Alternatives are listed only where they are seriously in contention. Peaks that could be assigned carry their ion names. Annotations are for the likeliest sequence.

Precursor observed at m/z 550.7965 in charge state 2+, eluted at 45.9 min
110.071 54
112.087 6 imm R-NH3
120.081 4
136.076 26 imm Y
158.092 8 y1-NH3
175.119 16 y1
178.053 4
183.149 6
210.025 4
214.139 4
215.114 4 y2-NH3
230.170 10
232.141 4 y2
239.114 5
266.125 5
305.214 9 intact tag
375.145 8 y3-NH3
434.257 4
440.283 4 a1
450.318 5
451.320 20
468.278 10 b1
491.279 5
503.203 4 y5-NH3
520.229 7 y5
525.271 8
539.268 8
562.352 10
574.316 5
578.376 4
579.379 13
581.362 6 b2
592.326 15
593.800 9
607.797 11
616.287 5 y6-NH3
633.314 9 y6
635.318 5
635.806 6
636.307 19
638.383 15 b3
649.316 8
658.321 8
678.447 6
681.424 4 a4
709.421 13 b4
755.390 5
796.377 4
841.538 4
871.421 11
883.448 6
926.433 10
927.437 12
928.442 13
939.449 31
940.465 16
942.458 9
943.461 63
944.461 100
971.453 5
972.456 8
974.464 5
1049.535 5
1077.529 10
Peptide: (+304.21)-YLGAC(+57.02)GR
Probability: 99%
Modified residues: a TMTpro tag on the N-terminus and carbamidomethylation on C5; Molecular formula: C41[13C]7H78N12[15N]2O13S; Mass error: +1.4 ppm; Matched intensity: 22%; Bonds covered: 6 of 6; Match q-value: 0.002; Precursor neutral mass: 1099.578 Da; Order not shown by the fragments: none
Likely interfering peptide: (+304.21)-EGTYQGHHTPIVQK(+304.21) [z=4] - y1 451.320, b2 491.279, y2 579.379, b3 592.326, y3 678.447, b4 755.390, b5 883.448, b6 940.465, b7 1077.529

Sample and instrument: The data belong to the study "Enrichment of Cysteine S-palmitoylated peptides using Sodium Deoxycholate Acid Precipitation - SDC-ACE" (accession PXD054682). The study covers Acyrthosiphon pisum and Mus musculus. Recorded for this sample: material: tissue membrane protein fraction (pooled TMT mix of six tissues); tmt channels: kidney, heart, brain, liver, brown adipose tissue, white adipose tissue (2 replicates each), tissue mixture; extract: SDC-ACE enriched de-palmitoylated peptides; method: TMTpro labelling, high pH RP fractionation, Orbitrap Exploris 480, HCD; fraction: high pH fraction 04. Cleavage enzyme: trypsin. Fragmentation mode: HCD.